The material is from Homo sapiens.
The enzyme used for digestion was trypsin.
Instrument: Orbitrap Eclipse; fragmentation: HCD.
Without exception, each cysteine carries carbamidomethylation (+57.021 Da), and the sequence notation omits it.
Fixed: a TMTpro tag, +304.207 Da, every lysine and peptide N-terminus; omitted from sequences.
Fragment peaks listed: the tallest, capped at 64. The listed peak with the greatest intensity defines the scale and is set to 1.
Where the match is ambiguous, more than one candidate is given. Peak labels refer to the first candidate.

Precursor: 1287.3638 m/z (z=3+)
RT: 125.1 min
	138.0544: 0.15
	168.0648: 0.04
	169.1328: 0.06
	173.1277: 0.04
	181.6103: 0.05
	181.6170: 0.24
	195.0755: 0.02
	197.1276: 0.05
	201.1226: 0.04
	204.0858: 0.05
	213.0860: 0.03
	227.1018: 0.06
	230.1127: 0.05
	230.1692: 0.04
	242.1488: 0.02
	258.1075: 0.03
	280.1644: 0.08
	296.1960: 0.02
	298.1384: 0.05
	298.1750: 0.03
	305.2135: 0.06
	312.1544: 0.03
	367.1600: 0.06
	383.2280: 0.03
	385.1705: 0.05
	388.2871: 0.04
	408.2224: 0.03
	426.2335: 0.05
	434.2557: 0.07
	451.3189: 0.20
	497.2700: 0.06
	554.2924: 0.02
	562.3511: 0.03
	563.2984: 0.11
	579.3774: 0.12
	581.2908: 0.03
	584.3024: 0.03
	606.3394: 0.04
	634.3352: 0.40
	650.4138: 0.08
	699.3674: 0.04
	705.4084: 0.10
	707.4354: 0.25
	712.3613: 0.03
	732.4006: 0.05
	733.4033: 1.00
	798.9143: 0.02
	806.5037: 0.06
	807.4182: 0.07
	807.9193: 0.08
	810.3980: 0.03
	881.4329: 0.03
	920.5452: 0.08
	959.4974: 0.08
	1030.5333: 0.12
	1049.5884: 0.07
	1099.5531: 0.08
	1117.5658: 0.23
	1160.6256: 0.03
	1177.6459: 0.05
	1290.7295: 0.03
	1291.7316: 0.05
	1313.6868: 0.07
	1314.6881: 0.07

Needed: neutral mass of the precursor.
Take the m/z, subtract 1.00728, multiply what remains by 3, and you get 3859.070 Da.

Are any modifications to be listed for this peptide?
None.

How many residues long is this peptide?
It contains 32 residues.

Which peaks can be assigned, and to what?
451.3189 y1 +K | 579.3774 y2 +Q | 650.4138 y3 +A | 707.4354 y4 +G | 806.5037 y5 +V | 920.5452 y6 +N | 1049.5884 y7 +E | 1177.6459 y8 +Q | 1290.7295 y9 +I | 434.2557 b1 +E | 563.2984 b2 +E | 634.3352 b3 +A | 733.4033 b4 +V | 959.4974 b6 +PE | 1030.5333 b7 +A | 1117.5658 b8 +S | 1313.6868 b10 +PV | 562.3511 y2-NH3 | 1160.6256 y8-NH3 | 1099.5531 b8-H2O | 606.3394 a3 | 705.4084 a4 | 169.1328 internal VP-CO | 173.1277 internal VT-CO | 197.1276 internal VP | 201.1226 internal VT | 227.1018 internal PE | 230.1127 internal TQ | 242.1488 internal IQ | 258.1075 internal QE | 280.1644 internal PVT-H2O | 298.1384 internal PEA | 298.1750 internal PVT | 385.1705 internal PEAS | 426.2335 internal PVTQ | 497.2700 internal PVTQA | 554.2924 internal PVTQAG | 581.2908 internal PEASPV | 305.2135 whole tag | 1291.7316 y9 isotope | 1314.6881 b10 isotope

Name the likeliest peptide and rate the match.
EEAVPEASPVTQAGASVITVETVIQENVGAQK (99%)